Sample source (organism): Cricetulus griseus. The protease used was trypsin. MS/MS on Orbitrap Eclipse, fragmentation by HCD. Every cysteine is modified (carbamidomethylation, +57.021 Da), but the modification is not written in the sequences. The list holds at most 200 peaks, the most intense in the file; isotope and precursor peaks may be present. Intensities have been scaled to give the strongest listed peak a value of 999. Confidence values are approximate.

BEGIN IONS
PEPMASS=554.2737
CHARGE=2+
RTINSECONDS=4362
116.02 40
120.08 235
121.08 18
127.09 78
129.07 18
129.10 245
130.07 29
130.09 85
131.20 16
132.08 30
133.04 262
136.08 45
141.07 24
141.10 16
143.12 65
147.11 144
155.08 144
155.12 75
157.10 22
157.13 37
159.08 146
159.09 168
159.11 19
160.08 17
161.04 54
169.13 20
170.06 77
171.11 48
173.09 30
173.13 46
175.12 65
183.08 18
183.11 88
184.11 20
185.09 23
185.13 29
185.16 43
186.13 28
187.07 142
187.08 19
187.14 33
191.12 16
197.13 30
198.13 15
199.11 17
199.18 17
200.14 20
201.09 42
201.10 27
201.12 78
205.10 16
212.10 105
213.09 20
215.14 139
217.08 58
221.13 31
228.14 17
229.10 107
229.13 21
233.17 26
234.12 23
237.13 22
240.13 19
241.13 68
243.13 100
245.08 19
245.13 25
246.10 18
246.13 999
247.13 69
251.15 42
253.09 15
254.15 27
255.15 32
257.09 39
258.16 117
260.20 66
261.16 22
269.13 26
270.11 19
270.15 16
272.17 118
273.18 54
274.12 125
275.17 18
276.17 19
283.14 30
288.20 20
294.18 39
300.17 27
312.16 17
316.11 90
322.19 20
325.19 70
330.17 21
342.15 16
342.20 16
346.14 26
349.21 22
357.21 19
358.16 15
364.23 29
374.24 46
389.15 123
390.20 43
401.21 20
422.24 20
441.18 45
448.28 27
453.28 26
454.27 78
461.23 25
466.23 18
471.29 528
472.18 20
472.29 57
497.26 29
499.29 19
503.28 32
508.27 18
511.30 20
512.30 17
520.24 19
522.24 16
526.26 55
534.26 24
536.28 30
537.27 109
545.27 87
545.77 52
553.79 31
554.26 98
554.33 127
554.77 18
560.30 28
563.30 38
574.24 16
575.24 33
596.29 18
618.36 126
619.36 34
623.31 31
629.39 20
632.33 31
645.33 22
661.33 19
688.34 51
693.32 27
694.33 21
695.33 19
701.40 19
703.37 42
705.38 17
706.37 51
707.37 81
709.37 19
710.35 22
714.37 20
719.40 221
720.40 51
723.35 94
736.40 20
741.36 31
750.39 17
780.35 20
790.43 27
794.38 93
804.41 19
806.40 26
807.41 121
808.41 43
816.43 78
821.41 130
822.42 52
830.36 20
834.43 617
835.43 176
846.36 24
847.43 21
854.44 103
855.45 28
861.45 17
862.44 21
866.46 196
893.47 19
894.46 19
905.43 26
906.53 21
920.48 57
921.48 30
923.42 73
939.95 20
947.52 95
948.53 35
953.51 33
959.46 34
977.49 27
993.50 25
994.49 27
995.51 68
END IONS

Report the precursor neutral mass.
The neutral mass is 1106.533 Da, from (m/z − 1.00728) × 2.

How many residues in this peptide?
Its length is 9 residues.

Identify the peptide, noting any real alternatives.
CLDTFPNLK (good, 90%)

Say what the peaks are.
y1 at 147.11; y2 at 260.20; y3 at 374.24; y4 at 471.29; y5 at 618.36; y6 at 719.40; y7 at 834.43; y8 at 947.52; b2 at 274.12; b3 at 389.15; y1-H2O at 129.10; y1-NH3 at 130.09; y3-NH3 at 357.21; y4-H2O at 453.28; y4-NH3 at 454.27; y6-H2O at 701.40; b4-H2O at 472.18; a1 at 133.04; a2 at 246.13; prec-H2O++ at 545.27; int(PN-CO) at 184.11; int(PN) at 212.10; int(DT) at 217.08; int(NL) at 228.14; int(FP) at 245.13; int(PNL) at 325.19; int(LDT) at 330.17; imm F at 120.08; imm F iso1 at 121.08; a2 iso1 at 247.13; y4 iso1 at 472.29; prec-H2O++ iso1 at 545.77; y5 iso1 at 619.36; y6 iso1 at 720.40; y7 iso1 at 835.43; y8 iso1 at 948.53
Looks chimeric with: WVDGINQFK/2 at m/z 553.78, with y2 at 294.18; y3 at 422.24; y4 at 536.28; y7 at 821.41; y8 at 920.48